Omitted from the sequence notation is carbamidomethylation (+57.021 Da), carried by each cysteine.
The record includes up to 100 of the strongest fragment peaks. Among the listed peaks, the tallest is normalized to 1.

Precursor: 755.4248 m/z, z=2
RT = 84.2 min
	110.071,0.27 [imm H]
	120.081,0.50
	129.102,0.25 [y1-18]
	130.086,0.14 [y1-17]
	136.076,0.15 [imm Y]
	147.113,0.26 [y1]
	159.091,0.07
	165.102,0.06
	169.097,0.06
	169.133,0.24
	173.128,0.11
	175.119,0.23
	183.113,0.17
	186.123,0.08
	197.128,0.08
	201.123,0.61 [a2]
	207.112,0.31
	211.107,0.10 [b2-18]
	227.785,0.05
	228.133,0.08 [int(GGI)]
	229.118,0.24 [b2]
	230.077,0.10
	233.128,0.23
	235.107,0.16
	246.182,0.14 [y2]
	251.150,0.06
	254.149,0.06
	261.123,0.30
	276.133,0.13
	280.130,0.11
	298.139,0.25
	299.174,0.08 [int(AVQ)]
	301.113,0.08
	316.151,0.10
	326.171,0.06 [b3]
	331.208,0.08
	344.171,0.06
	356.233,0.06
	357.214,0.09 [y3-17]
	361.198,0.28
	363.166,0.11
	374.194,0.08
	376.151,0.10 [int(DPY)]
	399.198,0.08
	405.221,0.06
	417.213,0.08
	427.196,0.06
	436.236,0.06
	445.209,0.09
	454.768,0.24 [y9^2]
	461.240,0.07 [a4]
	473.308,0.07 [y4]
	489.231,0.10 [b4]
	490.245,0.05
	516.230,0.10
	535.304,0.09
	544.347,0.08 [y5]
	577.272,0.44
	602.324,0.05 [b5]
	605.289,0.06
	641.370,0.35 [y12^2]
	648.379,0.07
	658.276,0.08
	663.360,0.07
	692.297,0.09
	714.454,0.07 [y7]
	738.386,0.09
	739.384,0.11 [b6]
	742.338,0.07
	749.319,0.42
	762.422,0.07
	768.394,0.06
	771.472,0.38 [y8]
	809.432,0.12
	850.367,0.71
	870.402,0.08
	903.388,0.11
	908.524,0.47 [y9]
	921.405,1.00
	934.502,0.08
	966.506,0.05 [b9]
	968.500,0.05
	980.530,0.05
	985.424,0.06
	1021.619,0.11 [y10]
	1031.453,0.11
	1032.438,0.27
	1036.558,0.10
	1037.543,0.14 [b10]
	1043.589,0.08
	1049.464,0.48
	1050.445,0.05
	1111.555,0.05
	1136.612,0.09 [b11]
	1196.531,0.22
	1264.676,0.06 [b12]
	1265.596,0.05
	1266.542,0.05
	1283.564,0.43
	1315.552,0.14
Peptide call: LDPYLHGGIAVQVK - confident
Molecular formula: C70H112N18O19
Theoretical neutral mass: 1508.8351 Da
Share of listed intensity explained: 32%
Bond coverage: 11 of 13
Protein match: Ubiquitin-like modifier-activating enzyme 6 (Uba6, Q8C7R4)
Residues: 279-292
Observed mass: 1508.835 Da
Order not fixed by the main ion series: L1-D2, G8-I9
Apparently also in the isolation window: EVSFQATGDSEWR, 2+, precursor 756.34. Ions: 175.12 (y1), 316.15 (b3), 361.20 (y2), 490.25 (y3), 577.27 (y4), 692.30 (y5), 749.32 (y6), 850.37 (y7), 921.41 (y8), 1049.46 (y9), 1196.53 (y10), 1283.56 (y11)

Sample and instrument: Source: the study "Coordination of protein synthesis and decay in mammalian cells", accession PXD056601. The sample was prepared from Mus musculus. The digesting enzyme was trypsin. Mass spectrometer: Orbitrap Exploris 480. Fragmentation method: HCD.